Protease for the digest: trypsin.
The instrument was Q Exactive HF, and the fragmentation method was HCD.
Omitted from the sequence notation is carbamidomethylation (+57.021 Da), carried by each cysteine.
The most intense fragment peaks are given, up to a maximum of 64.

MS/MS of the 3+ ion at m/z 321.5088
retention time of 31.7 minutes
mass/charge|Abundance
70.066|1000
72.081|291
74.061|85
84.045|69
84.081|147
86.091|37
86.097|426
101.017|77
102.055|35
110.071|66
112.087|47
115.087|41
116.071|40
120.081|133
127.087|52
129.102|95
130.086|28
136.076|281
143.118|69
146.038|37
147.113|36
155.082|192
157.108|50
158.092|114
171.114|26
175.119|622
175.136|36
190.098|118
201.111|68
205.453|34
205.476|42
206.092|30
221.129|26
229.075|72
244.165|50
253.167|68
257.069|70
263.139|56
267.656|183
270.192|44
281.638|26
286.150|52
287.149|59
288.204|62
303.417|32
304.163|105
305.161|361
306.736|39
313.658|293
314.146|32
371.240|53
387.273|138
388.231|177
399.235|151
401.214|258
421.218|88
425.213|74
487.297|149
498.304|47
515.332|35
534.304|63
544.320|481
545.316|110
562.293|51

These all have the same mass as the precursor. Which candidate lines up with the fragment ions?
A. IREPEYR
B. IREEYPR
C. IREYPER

Option C, IREYPER. The matched b and y ions number 4 for A, 4 for B and 8 for C.

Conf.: firm, 99%
Annotation: {"Imm-P": 70.07, "Imm-E-H2O": 84.05, "Imm-L/I": 86.10, "Imm-E": 102.06, "Imm-R-NH3": 112.09, "b2-NH3++": 127.09, "Imm-Y": 136.08, "y1-H2O": 157.11, "y1-NH3": 158.09, "y1": 175.12, "y3++": 201.11, "b2-NH3": 253.17, "b2": 270.19, "y2-H2O": 286.15, "y2": 304.16, "a3": 371.24, "b3": 399.24, "y3": 401.21, "y6++": 425.21, "a4": 534.30, "b4": 562.29}